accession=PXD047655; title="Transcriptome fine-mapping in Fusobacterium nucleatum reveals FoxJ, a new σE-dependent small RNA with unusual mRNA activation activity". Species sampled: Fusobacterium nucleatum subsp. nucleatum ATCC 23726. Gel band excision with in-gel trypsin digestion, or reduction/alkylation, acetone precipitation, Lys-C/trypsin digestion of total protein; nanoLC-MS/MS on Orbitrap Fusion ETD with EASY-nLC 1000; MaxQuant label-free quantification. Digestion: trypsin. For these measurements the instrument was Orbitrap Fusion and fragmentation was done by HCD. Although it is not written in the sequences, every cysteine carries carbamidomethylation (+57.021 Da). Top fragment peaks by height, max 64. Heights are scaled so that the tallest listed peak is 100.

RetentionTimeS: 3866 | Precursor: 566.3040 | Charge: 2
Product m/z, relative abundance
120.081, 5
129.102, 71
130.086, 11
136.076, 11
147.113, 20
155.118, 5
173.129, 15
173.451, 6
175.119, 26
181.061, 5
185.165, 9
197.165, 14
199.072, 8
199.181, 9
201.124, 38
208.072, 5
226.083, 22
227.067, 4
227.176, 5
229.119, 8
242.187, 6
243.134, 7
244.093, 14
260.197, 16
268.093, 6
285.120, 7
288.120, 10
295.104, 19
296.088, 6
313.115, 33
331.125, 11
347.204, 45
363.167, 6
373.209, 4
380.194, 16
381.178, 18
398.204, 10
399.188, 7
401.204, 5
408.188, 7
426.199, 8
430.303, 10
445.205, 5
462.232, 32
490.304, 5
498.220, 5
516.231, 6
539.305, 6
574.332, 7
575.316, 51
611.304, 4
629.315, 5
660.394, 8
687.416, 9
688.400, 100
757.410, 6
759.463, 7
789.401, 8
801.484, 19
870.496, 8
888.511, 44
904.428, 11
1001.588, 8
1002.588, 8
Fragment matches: y1 at 175.119 | y3 at 347.204 | y4 at 462.232 | y5 at 575.316 | y6 at 688.400 | y7 at 801.484 | y8 at 888.511 | b2 at 244.093 | b3 at 331.125 | y4-NH3 at 445.205 | b2-H2O at 226.083 | b2-NH3 at 227.067 | b3-H2O at 313.115 | b4-H2O at 426.199 | int(SI-CO) at 173.129 | int(IL-CO) at 199.181 | int(SI) at 201.124 | int(IL) at 227.176 | int(IN[+0.9840]) at 229.119 | int(N[+0.9840]TA) at 288.120 | int(IN[+0.9840]TA) at 401.204
Proposed sequence: ENSILIN[+0.9840]TAR
Reliability: 99%
Not ruled out: none found
Modifications: deamidation on N7; Explained intensity: 54%; Bonds covered: 7 of 9; Organism: Fusobacterium nucleatum; Neutral mass: 1130.593 Da